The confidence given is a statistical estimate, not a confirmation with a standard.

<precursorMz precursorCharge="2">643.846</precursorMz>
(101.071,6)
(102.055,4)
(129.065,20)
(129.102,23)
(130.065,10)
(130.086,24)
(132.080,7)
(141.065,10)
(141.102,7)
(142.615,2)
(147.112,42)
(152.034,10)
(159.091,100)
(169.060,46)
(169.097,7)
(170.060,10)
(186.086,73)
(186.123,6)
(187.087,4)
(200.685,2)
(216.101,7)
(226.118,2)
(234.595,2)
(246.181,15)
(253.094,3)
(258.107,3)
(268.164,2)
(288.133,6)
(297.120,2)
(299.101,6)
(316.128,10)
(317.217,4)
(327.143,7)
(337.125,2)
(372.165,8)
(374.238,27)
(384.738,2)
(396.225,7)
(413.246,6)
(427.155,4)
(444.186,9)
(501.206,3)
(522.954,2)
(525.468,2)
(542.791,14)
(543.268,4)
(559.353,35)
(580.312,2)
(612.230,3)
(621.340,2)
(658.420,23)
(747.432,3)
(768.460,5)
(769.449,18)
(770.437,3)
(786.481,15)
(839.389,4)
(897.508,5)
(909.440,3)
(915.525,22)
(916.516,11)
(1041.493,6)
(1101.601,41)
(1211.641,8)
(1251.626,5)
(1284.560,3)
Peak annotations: Imm-W (159.091), b2+ (186.086), b2-NH3+ (169.060), y1+ (147.112), y9+ (1101.601), y5+ (559.353), y4+ (374.238), y1-NH3+ (130.086), y6+ (658.420), y1-H2O+ (129.102), y8+ (915.525), GA internal (129.065), y7-NH3+ (769.449), y7+ (786.481), y2+ (246.181), y9-NH3++ (542.791), WE internal (316.128), QWE internal (444.186), b3+ (372.165), y10-H2O+ (1211.641), QVK(cam) internal (413.246), WE-CO internal (288.133), Imm-Q (101.071), y8-H2O+ (897.508), b2+ 13C (187.087), y3+ (317.217), Imm-E (102.055), EQ internal (258.107), b4+ (501.206)
Possible identities:
1. GQWEQVK(cam)GAVK (90%)
Formula: C57H91N17O17 | Monoisotopic mass: 1285.6779 Da | Share of listed intensity explained: 77% | Bonds covered: 9 of 10 | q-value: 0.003 | Neutral mass: 1285.677 Da | Residues whose order the peaks leave open: G1-Q2

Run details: Peptides were generated by digestion with trypsin. Source instrument: Q Exactive. Multiply charged fragments may be listed at their singly charged m/z, since the data were charge-deconvoluted.